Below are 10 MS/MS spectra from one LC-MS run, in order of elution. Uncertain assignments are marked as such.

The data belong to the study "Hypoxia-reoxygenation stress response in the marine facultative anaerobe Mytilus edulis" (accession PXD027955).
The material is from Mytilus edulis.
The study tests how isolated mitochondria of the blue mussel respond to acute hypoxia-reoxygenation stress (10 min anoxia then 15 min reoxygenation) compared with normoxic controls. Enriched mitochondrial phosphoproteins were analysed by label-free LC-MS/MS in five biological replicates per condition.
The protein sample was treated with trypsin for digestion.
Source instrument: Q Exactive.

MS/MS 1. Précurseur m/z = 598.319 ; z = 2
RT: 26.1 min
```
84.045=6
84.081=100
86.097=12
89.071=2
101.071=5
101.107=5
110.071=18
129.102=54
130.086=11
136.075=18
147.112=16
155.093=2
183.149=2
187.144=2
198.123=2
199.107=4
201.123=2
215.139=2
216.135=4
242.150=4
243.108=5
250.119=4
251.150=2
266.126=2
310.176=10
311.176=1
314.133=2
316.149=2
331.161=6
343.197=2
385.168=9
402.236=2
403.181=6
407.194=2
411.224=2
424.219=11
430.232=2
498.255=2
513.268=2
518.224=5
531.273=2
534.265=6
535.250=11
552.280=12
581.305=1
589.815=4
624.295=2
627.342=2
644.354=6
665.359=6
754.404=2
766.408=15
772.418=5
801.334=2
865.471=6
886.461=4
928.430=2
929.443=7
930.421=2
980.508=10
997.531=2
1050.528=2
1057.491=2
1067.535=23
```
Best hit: KSDVTIQNYK
Match confidence: 0.99
Observed mass: 1194.623 Da; Termini: one end was not made by the enzyme
Peaks accounted for: [(147.11, "y1 +K"), (310.18, "y2 +Y"), (424.22, "y3 +N"), (552.28, "y4 +Q"), (665.36, "y5 +I"), (766.41, "y6 +T"), (865.47, "y7 +V"), (980.51, "y8 +D"), (1067.54, "y9 +S"), (534.27, "y9^2"), (216.14, "b2 +KS"), (331.16, "b3 +D"), (430.23, "b4 +V"), (531.27, "b5 +T"), (644.35, "b6 +I"), (772.42, "b7 +Q"), (886.46, "b8 +N"), (129.10, "y1-18"), (130.09, "y1-17"), (407.19, "y3-17"), (535.25, "y4-17"), (198.12, "b2-18"), (199.11, "b2-17"), (314.13, "b3-17"), (513.27, "b5-18"), (754.40, "b7-18"), (101.11, "a1"), (402.24, "a4"), (187.14, "internal-TI-28"), (201.12, "internal-VT"), (215.14, "internal-TI"), (242.15, "internal-IQ"), (243.11, "internal-QN"), (316.15, "internal-DVT"), (343.20, "internal-TIQ"), (403.18, "internal-SDVT"), (84.05, "imm. Q-17"), (84.08, "imm. K-17"), (86.10, "imm. L/I"), (101.07, "imm. Q"), (136.08, "imm. Y")]

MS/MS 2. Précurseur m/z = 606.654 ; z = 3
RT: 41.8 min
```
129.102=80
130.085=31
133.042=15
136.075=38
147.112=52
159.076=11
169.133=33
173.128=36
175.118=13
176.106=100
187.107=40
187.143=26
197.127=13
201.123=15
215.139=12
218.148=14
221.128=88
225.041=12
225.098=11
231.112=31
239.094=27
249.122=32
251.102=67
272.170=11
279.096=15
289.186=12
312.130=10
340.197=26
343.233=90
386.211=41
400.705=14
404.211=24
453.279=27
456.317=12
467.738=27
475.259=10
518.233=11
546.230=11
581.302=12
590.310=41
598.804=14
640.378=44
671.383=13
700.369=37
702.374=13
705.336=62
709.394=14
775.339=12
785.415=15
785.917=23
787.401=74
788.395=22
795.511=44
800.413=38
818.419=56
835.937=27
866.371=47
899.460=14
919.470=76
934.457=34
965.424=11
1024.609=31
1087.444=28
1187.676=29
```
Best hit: KK(+57.02)TGPAC(+57.02)VTLDSVDAAK
Match confidence: 0.60
Not ruled out: K(+57.02)KTGPAC(+57.02)VTLDSVDAAK (0.10)
Observed mass: 1816.940 Da
Peaks accounted for (first sequence): [(147.11, "y1 +K"), (218.15, "y2 +A"), (289.19, "y3 +A"), (404.21, "y4 +D"), (590.31, "y6 +SV"), (705.34, "y7 +D"), (818.42, "y8 +L"), (919.47, "y9 +T"), (640.38, "b6"), (800.41, "b7 +C(+57.02)"), (400.71, "b7^2"), (899.46, "b8 +V"), (129.10, "y1-18"), (130.09, "y1-17"), (201.12, "y2-17"), (133.04, "imm. C(cam)")]

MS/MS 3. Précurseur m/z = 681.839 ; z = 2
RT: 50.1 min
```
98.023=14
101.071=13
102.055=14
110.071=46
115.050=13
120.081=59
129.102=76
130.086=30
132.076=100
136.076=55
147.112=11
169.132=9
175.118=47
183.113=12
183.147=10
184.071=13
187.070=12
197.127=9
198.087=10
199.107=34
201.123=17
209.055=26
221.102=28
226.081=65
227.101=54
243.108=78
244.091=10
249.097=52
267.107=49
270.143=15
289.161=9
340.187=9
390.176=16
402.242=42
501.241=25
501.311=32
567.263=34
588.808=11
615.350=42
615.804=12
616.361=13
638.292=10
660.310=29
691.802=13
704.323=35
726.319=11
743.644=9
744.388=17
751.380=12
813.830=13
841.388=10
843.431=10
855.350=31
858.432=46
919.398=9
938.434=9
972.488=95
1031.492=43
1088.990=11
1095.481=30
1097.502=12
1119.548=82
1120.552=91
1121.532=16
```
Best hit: NQFNNENVNLR with an M+1 precursor
Match confidence: 0.90
Observed mass: 1361.663 Da (M+1 peak)
Peaks accounted for: [(175.12, "y1 +R"), (402.24, "y3 +NL"), (501.31, "y4 +V"), (615.35, "y5 +N"), (744.39, "y6 +E"), (858.43, "y7 +N"), (972.49, "y8 +N"), (1119.55, "y9 +F"), (243.11, "b2 +NQ"), (390.18, "b3 +F"), (615.80, "y10-17^2"), (226.08, "b2-17"), (101.07, "imm. Q"), (102.06, "imm. E"), (120.08, "imm. F"), (1120.55, "y9+i")]

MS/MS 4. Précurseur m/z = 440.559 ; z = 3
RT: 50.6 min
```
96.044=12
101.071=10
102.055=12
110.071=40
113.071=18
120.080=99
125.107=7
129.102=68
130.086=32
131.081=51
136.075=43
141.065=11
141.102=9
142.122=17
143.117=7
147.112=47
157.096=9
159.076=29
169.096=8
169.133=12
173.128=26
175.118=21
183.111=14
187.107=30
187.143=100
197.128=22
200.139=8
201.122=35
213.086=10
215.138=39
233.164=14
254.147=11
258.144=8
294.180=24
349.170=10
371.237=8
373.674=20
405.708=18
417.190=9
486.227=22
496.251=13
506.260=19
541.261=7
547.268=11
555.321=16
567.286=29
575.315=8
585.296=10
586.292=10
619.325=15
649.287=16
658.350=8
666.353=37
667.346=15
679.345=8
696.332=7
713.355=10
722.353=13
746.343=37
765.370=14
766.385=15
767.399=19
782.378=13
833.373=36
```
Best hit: GTLTLSPYHSDK with an M+1 precursor
Match confidence: 0.99
Observed mass: 1318.655 Da (M+1 peak)
Peaks accounted for: [(147.11, "y1 +K"), (349.17, "y3 +SD"), (486.23, "y4 +H"), (649.29, "y5 +Y"), (746.34, "y6 +P"), (373.67, "y6^2"), (833.37, "y7 +S"), (417.19, "y7^2"), (159.08, "b2 +GT"), (129.10, "y1-18"), (130.09, "y1-17"), (141.07, "b2-18"), (254.15, "b3-18"), (131.08, "a2"), (110.07, "imm. H"), (136.08, "imm. Y")]

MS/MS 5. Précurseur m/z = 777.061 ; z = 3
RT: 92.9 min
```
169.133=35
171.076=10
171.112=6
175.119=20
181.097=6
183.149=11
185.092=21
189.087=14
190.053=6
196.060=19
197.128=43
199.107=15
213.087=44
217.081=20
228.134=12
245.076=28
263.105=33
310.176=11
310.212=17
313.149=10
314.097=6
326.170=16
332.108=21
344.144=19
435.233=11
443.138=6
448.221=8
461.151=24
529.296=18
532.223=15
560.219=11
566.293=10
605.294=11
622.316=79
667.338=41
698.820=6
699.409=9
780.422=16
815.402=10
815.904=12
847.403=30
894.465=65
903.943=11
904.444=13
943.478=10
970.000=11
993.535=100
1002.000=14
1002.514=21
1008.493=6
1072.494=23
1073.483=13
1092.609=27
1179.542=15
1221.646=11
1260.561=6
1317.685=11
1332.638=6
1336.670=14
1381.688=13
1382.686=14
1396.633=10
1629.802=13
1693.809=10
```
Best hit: DPIPVLPTVHYNM(+15.99)GGVPTNYK with an M+1 precursor
Match confidence: 0.90
Observed mass: 2328.161 Da (M+1 peak)
Peaks accounted for: [(310.18, "y2 +YK"), (622.32, "y5 +PTN"), (1396.63, "y12"), (698.82, "y12^2"), (1693.81, "y15 +PTV"), (847.40, "y15^2"), (903.94, "y16^2 +L"), (1002.00, "y18^2 +PV"), (213.09, "b2 +DP"), (326.17, "b3 +I"), (605.29, "y5-17"), (1332.64, "y12-64"), (1629.80, "y15-64"), (815.40, "y15-64^2"), (970.00, "y18-64^2"), (185.09, "a2"), (310.21, "internal-IPV"), (313.15, "internal-PTN"), (435.23, "internal-PTVH"), (815.90, "y15-64^2+i"), (904.44, "y16^2+i")]

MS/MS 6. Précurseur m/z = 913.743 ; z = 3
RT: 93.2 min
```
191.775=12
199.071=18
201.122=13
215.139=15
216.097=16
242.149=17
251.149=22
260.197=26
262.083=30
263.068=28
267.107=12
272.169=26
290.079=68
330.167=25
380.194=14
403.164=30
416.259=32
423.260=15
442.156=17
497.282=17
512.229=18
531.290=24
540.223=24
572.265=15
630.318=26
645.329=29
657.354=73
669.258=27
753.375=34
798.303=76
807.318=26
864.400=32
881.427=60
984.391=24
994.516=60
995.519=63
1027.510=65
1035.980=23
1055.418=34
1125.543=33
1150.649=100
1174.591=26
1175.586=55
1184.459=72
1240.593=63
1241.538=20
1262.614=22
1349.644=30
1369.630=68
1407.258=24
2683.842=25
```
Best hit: C(+57.02)EIHEEWAEGKEDMLQSQDYLK with an M+1 precursor
Match confidence: 0.99
Observed mass: 2738.207 Da (M+1 peak)
Peaks accounted for: [(260.20, "y2 +LK"), (423.26, "y3 +Y"), (753.38, "y6 +SQD"), (881.43, "y7 +Q"), (994.52, "y8 +L"), (1125.54, "y9 +M"), (1240.59, "y10 +D"), (1369.63, "y11 +E"), (290.08, "b2 +C(+57.02)E"), (403.16, "b3 +I"), (540.22, "b4 +H"), (669.26, "b5 +E"), (798.30, "b6 +E"), (984.39, "b7 +W"), (1055.42, "b8 +A"), (1184.46, "b9 +E"), (807.32, "b13^2"), (864.40, "y7-17"), (262.08, "a2"), (512.23, "a4"), (216.10, "internal-QS"), (242.15, "internal-LQ"), (251.15, "internal-IH"), (267.11, "internal-HE"), (380.19, "internal-EIH"), (995.52, "y8+i")]

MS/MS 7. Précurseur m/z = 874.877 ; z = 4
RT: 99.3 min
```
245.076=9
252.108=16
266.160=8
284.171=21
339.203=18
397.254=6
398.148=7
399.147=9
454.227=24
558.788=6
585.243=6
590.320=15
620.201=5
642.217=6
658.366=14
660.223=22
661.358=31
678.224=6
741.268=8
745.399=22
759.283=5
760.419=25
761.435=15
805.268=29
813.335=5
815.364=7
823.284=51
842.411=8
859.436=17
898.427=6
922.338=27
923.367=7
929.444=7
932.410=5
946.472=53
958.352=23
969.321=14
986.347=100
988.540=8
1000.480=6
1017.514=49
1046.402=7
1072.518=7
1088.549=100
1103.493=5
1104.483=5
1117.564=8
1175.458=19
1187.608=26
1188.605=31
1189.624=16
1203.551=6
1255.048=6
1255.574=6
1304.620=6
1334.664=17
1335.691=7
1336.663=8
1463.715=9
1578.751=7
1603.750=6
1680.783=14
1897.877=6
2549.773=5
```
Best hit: NHM(+15.99)C(+57.02)TYYPLQDC(+57.02)SETDEFVAASNSGGFLHK with an M+2 precursor
Match confidence: 0.98
Observed mass: 3495.479 Da (M+2 peak)
Peaks accounted for: [(284.17, "y2 +HK"), (397.25, "y3 +L"), (658.37, "y6 +GGF"), (745.40, "y7 +S"), (859.44, "y8 +N"), (946.47, "y9 +S"), (1017.51, "y10 +A"), (1088.55, "y11 +A"), (1187.61, "y12 +V"), (1334.66, "y13 +F"), (1463.72, "y14 +E"), (1578.75, "y15 +D"), (1255.05, "y23^2"), (252.11, "b2 +NH"), (399.15, "b3 +M(+15.99)"), (660.22, "b5 +C(+57.02)T"), (823.28, "b6 +Y"), (986.35, "b7 +Y"), (266.16, "y2-18"), (842.41, "y8-17"), (929.44, "y9-17"), (1000.48, "y10-17"), (642.22, "b5-18"), (759.28, "b6-64"), (805.27, "b6-18"), (969.32, "b7-17"), (958.35, "a7"), (245.08, "internal-DE"), (339.20, "internal-PLQ"), (454.23, "internal-PLQD"), (1188.61, "y12+i")]

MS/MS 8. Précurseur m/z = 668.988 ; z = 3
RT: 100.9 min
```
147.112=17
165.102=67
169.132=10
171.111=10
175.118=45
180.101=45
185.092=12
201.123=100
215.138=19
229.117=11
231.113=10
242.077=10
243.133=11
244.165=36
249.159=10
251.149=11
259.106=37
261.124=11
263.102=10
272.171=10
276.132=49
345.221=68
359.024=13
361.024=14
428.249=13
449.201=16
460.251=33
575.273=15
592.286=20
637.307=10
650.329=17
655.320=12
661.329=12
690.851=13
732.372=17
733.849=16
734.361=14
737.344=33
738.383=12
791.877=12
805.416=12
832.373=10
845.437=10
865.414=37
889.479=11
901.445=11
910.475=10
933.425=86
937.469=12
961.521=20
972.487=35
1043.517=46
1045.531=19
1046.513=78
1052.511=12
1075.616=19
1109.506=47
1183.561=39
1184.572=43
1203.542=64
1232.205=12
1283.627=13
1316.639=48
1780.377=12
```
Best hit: FQFDSPVHLTQEDDGLR with an M+1 precursor
Match confidence: 0.99
Observed mass: 2003.942 Da (M+1 peak)
Peaks accounted for: [(175.12, "y1 +R"), (345.22, "y3 +GL"), (460.25, "y4 +D"), (575.27, "y5 +D"), (832.37, "y7 +QE"), (933.43, "y8 +T"), (1046.51, "y9 +L"), (1183.56, "y10 +H"), (592.29, "y10^2"), (276.13, "b2 +FQ"), (259.11, "b2-17"), (1184.57, "y10+i")]

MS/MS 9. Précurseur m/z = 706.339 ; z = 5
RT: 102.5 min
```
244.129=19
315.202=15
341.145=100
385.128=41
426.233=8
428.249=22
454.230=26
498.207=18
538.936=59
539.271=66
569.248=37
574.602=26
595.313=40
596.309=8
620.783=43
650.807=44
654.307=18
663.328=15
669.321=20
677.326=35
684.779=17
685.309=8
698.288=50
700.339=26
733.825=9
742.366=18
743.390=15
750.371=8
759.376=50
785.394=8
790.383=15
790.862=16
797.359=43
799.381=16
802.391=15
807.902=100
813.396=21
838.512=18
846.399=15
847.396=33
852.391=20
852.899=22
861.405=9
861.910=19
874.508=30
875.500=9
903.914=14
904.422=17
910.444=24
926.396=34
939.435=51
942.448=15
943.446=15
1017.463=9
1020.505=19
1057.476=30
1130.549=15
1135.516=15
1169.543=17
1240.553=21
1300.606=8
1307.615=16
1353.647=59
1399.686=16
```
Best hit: SHC(+57.02)IAEVEKDAIPENLPP(+15.99)LTADFAEDKDVC(+57.02)K
Match confidence: 0.20
Not ruled out: SHC(+57.02)IAEVEKDAIPENLP(+15.99)PLTADFAEDKDVC(+57.02)K (0.20)
Observed mass: 3526.659 Da
Peaks accounted for (first sequence): [(861.41, "y15^2"), (574.60, "y15^3"), (385.13, "b3 +SHC(+57.02)"), (498.21, "b4 +I"), (569.25, "b5 +A"), (698.29, "b6 +E"), (797.36, "b7 +V"), (926.40, "b8 +E"), (1169.54, "b10 +KD"), (1240.55, "b11 +A"), (620.78, "b11^2"), (1353.65, "b12 +I"), (677.33, "b12^2"), (790.38, "b14^2 +PE"), (847.40, "b15^2 +N"), (852.39, "y15-18^2"), (852.90, "y15-17^2"), (943.45, "b17-18^2"), (341.15, "internal-PEN"), (428.25, "internal-KDAI"), (454.23, "internal-IPEN")]

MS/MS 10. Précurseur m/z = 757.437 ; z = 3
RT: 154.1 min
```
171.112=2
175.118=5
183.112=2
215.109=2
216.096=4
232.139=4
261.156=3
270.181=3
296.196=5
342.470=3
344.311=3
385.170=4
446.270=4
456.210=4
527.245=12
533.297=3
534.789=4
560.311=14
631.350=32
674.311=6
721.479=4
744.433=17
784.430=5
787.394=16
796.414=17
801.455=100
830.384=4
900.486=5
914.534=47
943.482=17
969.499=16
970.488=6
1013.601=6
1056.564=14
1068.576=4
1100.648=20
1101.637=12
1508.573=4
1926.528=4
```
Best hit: LGVPGTEAAFLLSVIGIANTIGR with an M+1 precursor
Match confidence: 0.99
Observed mass: 2269.289 Da (M+1 peak)
Peaks accounted for: [(175.12, "y1 +R"), (232.14, "y2 +G"), (446.27, "y4 +TI"), (560.31, "y5 +N"), (631.35, "y6 +A"), (744.43, "y7 +I"), (801.46, "y8 +G"), (914.53, "y9 +I"), (1013.60, "y10 +V"), (1100.65, "y11 +S"), (171.11, "b2 +LG"), (270.18, "b3 +V"), (796.41, "b9"), (943.48, "b10 +F"), (1056.56, "b11 +L"), (215.11, "y2-17"), (784.43, "y8-17"), (216.10, "internal-NT"), (261.16, "internal-FL"), (385.17, "internal-PGTE"), (527.25, "internal-PGTEAA")]